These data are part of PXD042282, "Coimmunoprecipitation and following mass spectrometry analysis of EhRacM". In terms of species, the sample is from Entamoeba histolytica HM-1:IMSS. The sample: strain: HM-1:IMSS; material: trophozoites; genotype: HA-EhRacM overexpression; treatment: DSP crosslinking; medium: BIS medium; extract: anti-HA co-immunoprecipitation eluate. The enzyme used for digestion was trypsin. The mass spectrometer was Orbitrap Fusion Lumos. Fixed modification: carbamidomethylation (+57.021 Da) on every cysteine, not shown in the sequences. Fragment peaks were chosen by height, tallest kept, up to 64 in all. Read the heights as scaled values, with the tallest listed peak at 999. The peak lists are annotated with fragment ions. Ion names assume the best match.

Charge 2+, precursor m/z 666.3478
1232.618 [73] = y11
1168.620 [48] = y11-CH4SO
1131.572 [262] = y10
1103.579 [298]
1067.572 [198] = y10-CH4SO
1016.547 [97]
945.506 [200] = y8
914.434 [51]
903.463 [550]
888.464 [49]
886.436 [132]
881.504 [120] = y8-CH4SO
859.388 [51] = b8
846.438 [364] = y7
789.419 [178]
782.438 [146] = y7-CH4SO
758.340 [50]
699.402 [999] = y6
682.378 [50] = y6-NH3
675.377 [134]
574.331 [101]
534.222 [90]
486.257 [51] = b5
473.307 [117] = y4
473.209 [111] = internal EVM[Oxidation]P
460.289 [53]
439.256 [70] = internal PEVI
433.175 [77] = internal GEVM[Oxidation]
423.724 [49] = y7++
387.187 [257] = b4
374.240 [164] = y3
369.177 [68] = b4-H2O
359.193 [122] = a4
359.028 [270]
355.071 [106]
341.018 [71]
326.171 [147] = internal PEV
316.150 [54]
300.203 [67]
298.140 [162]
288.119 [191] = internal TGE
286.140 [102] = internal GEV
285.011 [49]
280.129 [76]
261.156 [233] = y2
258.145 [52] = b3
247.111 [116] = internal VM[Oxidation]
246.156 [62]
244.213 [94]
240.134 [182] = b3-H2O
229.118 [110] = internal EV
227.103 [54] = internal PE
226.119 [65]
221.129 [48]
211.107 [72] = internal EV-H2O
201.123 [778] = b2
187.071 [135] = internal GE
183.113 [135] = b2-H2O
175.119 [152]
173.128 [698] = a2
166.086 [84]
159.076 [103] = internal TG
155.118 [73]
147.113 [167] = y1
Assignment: VTGEVM[Oxidation]PEVINK - very strong
PTMs: oxidation on M6
Theoretical neutral mass: 1330.6803 Da
Precursor mass error: +0.6 ppm
Explained intensity: 68%
Bonds covered: 10 of 11
Taxon: Entamoeba histolytica